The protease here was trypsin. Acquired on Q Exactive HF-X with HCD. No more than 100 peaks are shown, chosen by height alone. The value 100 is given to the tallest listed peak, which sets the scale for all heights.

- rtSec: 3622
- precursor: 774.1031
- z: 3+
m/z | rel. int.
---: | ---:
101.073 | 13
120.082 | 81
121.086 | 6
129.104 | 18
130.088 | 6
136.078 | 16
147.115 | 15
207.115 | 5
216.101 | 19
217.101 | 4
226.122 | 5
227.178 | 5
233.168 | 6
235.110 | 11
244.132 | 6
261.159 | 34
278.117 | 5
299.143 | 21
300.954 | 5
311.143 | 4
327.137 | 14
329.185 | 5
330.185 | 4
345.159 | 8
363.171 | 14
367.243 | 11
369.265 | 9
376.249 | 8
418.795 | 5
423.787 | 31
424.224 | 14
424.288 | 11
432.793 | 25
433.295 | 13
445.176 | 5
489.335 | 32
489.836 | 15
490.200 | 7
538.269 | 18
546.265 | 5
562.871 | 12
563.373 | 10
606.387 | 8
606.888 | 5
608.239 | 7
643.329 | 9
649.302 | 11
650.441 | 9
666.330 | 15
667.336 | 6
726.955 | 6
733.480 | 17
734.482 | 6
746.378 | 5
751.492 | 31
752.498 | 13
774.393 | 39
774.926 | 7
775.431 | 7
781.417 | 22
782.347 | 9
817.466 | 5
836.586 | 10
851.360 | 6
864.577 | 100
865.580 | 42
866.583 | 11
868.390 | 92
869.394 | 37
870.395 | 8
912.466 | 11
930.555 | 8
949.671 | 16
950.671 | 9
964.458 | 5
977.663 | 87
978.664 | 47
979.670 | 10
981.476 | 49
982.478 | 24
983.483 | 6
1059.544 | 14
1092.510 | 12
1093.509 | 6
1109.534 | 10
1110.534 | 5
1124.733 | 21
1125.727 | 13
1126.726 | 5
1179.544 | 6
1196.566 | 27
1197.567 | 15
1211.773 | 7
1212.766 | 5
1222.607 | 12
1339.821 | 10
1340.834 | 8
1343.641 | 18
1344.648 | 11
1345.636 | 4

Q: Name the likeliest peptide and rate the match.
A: LVRPALTLIFSQLSDQNYNK
Conf.: 99%

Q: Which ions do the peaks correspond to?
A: 101.073 imm. Q; 120.082 imm. F; 121.086 imm. F 13C; 129.104 y1-H2O; 130.088 y1-NH3; 136.078 imm. Y; 147.115 y1; 207.115 internal FS-CO; 216.101 internal SQ; 217.101 internal FS-H2O; 227.178 internal LI; 235.110 internal FS; 244.132 y2-NH3; 261.159 y2; 278.117 internal NY; 329.185 internal SQL; 345.159 internal FSQ-H2O; 363.171 internal FSQ; 367.243 b7-H2O++; 369.265 b3; 376.249 b7++; 423.787 b8-H2O++; 424.224 y3; 424.288 b8-H2O++ 13C; 432.793 b8++; 433.295 b8++ 13C; 445.176 internal SDQN; 489.335 b9++; 489.836 b9++ 13C; 538.269 y4; 546.265 y9-H2O++; 562.871 b10++; 563.373 b10++ 13C; 606.387 b11++; 606.888 b11++ 13C; 649.302 y5-NH3; 650.441 b6; 666.330 y5; 667.336 y5 13C; 726.955 b13++; 733.480 b7-H2O; 734.482 b7-H2O 13C; 751.492 b7; 752.498 b7 13C; 836.586 a8; 851.360 y7-NH3; 864.577 b8; 865.580 b8 13C; 866.583 b8 13C2; 868.390 y7; 869.394 y7 13C; 870.395 y7 13C2; 949.671 a9; 950.671 a9 13C; 964.458 y8-NH3; 977.663 b9; 978.664 b9 13C; 979.670 b9 13C2; 981.476 y8; 982.478 y8 13C; 983.483 y8 13C2; 1092.510 y9-NH3; 1093.509 y9-NH3 13C; 1109.534 y9; 1110.534 y9 13C; 1124.733 b10; 1125.727 b10 13C; 1126.726 b10 13C2; 1179.544 y10-NH3; 1196.566 y10; 1197.567 y10 13C; 1211.773 b11; 1212.766 b11 13C; 1339.821 b12; 1340.834 b12 13C; 1343.641 y11; 1344.648 y11 13C